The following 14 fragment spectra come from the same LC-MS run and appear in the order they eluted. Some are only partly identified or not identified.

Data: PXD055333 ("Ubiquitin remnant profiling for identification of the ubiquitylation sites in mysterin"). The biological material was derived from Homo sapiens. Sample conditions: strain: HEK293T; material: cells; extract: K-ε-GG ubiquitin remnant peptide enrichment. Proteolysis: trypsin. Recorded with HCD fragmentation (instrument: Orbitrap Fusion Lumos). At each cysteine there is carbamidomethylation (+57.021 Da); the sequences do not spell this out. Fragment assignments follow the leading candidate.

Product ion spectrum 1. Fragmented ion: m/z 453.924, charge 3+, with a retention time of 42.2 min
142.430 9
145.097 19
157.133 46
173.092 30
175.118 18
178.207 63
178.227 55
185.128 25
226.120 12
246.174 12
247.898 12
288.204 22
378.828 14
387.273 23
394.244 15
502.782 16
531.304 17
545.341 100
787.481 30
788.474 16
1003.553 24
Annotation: y1 +R at 175.12 | y2 +I at 288.20 | y3 +V at 387.27 | y5 +GT at 545.34 | y6 +K[+114.0429] at 787.48 | y6++ at 394.24 | y8 +SE at 1003.55 | b2 +LA at 185.13 | a2 at 157.13 | int(AT-CO) at 145.10 | int(AT) at 173.09
Top candidate: LATASEK[+114.0429]GTVIR
Confidence in the match: confident
Observed mass: 1358.750 Da

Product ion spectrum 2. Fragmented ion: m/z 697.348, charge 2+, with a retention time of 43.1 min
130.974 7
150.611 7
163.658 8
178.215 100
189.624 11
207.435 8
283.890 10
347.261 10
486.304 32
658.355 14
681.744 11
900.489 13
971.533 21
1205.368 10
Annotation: y4 at 486.30 | y6 +GD at 658.36 | y7 +K[+114.0429] at 900.49 | y8 +A at 971.53
Top candidate: YMQAK[+114.0429]GDPITR
Confidence in the match: probable
Observed mass: 1392.681 Da

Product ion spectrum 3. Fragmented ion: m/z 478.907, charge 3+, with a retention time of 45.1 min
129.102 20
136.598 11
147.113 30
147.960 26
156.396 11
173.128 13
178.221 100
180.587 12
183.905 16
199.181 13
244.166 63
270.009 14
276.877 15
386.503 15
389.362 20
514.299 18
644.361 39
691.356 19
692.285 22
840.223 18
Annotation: y1 +K at 147.11 | y2 +P at 244.17 | y6 at 644.36 | b5 at 692.29 | y1-H2O at 129.10
Top candidate: MK[+114.0429]GTCVEGTIPK
Confidence in the match: probable
Observed mass: 1433.699 Da

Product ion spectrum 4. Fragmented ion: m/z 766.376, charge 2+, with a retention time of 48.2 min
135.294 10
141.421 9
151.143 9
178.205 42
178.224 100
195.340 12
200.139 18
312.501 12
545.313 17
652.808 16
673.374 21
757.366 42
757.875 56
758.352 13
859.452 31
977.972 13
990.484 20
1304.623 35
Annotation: y4 at 545.31 | y5 +Q at 673.37 | y6 +W at 859.45 | y7 +M at 990.48 | y10 +ADQ at 1304.62 | y10++ at 652.81 | a2 at 200.14 | parent-H2O++ at 757.37
Top candidate: QVADQMWQAGK[+114.0429]R
Confidence in the match: probable
Observed mass: 1530.737 Da

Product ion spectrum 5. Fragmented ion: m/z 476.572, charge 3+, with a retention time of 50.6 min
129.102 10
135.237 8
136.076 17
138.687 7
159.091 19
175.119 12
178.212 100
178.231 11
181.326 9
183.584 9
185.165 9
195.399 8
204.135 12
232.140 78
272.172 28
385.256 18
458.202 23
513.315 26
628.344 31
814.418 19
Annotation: y1 +R at 175.12 | y2 +P at 272.17 | y3 +L at 385.26 | y4 +Q at 513.32 | y5 +D at 628.34 | y6 +W at 814.42 | b6++ at 458.20 | imm W at 159.09
Top candidate: NK[+114.0429]EQWDQLPR
Confidence in the match: confident
Observed mass: 1426.694 Da

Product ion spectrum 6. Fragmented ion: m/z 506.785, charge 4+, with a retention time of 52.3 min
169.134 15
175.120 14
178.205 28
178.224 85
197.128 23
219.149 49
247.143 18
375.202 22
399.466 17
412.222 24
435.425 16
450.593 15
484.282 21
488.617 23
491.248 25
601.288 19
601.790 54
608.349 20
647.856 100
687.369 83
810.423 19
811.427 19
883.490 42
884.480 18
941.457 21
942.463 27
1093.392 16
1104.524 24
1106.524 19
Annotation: y4 at 491.25 | y6 +PV at 687.37 | y8 +PV at 883.49 | y12++ at 647.86 | b2 +FV at 247.14 | b3 +Q at 375.20 | a2 at 219.15 | int(PGEK) at 412.22
Top candidate: FVQLK[+114.0429]PGEKPVPVDQTK
Confidence in the match: probable
Observed mass: 2023.111 Da

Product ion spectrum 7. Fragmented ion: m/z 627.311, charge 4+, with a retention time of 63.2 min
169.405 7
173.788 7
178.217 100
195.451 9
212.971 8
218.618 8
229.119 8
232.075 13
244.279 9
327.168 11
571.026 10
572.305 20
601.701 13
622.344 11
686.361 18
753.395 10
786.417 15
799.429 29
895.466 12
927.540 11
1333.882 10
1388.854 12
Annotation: y7 at 799.43 | y8 +K at 927.54 | y10++ +TD at 572.31 | y12++ +EV at 686.36 | y14++ +TV at 786.42 | y16++ +FA at 895.47 | b2 +AC at 232.08
Top candidate: ACEGGK[+114.0429]FATVEVTDKPVDEALR
Confidence in the match: probable
Observed mass: 2505.215 Da

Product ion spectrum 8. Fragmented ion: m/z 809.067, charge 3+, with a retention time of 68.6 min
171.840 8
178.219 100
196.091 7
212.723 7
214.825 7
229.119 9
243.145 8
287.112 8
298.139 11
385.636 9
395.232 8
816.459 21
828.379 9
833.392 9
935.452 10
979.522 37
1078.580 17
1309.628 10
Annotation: y6 at 816.46 | y7 +Y at 979.52 | y8 +V at 1078.58 | b2 +LD at 229.12 | b3-H2O at 298.14
Top candidate: LDSLQTLNACCAVYGQK[+114.0429]ELK
Confidence in the match: possible
Observed mass: 2424.179 Da

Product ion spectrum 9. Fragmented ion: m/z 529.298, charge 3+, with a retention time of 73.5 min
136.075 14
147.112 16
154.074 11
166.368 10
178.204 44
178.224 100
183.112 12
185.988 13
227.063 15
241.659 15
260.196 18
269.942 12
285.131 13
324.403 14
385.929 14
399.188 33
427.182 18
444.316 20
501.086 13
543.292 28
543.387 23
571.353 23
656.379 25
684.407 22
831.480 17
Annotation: y1 +K at 147.11 | y2 +L at 260.20 | y4 +AL at 444.32 | y5 +V at 543.39 | y9++ at 571.35 | b2-H2O at 227.06 | b4-H2O at 427.18
Top candidate: EDSILDQK[+114.0429]VALLK
Confidence in the match: probable
Observed mass: 1584.872 Da

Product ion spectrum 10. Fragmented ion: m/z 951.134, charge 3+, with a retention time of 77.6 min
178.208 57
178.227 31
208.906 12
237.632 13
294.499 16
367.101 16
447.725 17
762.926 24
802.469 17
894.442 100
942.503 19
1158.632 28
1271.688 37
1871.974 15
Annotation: y8 at 894.44 | y8++ at 447.73 | b8 at 942.50
Top candidate: DAETGK[+114.0429]ILWQGTEDLSVPGVEHEAR
Confidence in the match: possible
Observed mass: 2850.380 Da

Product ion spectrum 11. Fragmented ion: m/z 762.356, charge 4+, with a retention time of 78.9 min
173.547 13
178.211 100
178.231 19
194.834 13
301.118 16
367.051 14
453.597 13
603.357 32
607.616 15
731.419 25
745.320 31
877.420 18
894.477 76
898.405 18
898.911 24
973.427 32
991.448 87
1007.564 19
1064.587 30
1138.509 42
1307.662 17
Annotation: y4 at 603.36 | y5 +Q at 731.42 | y6 +Y at 894.48 | y7 +I at 1007.56 | y8 +G at 1064.59 | y10 +DQ at 1307.66 | y14++ at 898.41 | b8 at 991.45 | b9 +F at 1138.51 | b6-H2O at 745.32 | b8-H2O at 973.43 | y14++ M+1 at 898.91
Top candidate: EAQRDYLDFLDDEEDQGIYQSK[+114.0429]VR
Confidence in the match: probable
Observed mass: 3045.395 Da

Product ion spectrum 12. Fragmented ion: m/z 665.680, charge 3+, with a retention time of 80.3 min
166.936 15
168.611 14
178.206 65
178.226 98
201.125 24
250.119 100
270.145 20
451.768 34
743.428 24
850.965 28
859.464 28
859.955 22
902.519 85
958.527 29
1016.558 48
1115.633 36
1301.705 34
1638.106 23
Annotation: y6 at 902.52 | y6++ at 451.77 | y7 +N at 1016.56 | y8 +V at 1115.63 | y9 +W at 1301.71 | y13++ at 859.46 | y13-NH3++ at 850.97 | a2 at 250.12 | int(PAT) at 270.15
Top candidate: NYPATFWVNPQFK[+114.0429]IR
Confidence in the match: probable
Observed mass: 1994.018 Da

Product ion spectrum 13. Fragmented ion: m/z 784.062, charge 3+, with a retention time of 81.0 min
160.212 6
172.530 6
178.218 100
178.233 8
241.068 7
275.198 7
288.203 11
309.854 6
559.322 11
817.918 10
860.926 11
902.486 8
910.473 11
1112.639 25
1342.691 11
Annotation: y2 +LR at 288.20 | y5 +GVD at 559.32 | y9 at 1112.64 | y11 +DD at 1342.69 | y14++ +SYQ at 860.93
Top candidate: GLSCLVSYQDDPLTK[+114.0429]GVDLR
Confidence in the match: probable
Observed mass: 2349.164 Da

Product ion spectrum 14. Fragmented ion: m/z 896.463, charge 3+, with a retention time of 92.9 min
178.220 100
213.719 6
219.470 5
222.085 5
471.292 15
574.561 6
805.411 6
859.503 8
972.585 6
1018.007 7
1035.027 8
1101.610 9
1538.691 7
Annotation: y4 at 471.29 | y7 +FQI at 859.50 | y8 +I at 972.59 | y9 +E at 1101.61
Top candidate: ADGK[+114.0429]IMALGNEDGSIEIFQIPNLK
Confidence in the match: possible
Observed mass: 2686.367 Da